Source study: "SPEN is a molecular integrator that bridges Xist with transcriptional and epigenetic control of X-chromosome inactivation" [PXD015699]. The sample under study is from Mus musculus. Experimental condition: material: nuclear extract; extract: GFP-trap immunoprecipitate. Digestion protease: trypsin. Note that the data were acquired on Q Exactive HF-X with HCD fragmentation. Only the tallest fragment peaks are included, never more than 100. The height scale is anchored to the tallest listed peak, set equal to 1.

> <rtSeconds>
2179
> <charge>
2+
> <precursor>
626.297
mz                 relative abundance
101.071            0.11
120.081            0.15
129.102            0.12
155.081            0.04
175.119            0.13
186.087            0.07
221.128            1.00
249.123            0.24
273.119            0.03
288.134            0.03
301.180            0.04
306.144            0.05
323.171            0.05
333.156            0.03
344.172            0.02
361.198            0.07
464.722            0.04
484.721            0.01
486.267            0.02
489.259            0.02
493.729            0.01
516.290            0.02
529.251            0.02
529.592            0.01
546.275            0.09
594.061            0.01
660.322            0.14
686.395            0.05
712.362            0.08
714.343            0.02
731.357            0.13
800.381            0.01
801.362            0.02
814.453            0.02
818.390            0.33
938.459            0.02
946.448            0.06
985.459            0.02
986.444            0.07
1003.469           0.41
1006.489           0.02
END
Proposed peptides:
- TFGQSANGQWR	confident
PTMs: none
Molecular formula: C54H78N18O17
Calculated monoisotopic mass: 1250.5792 Da
Cleavages seen: 9 of 10
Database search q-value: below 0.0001
Protein: Sentrin-specific protease 1 (Senp1, P59110)
Location: 89-99
Species: Mus musculus
Observed mass: 1250.579 Da
Residues whose order the peaks leave open: T1-F2
Assigned peaks:
* 101.07 = immonium Q
* 120.08 = immonium F
* 175.12 = y1
* 186.09 = int. GQ
* 221.13 = a2
* 249.12 = b2
* 273.12 = int. GQS
* 288.13 = b3-18
* 306.14 = b3
* 333.16 = int. FGQ
* 344.17 = y2-17
* 361.20 = y2
* 464.72 = y8-18^2
* 489.26 = y3
* 493.73 = y9-17^2
* 529.25 = y4-17
* 546.28 = y4
* 660.32 = y5
* 731.36 = y6
* 800.38 = y7-18
* 801.36 = y7-17
* 818.39 = y7
* 946.45 = y8
* 985.46 = y9-18
* 986.44 = y9-17
* 1003.47 = y9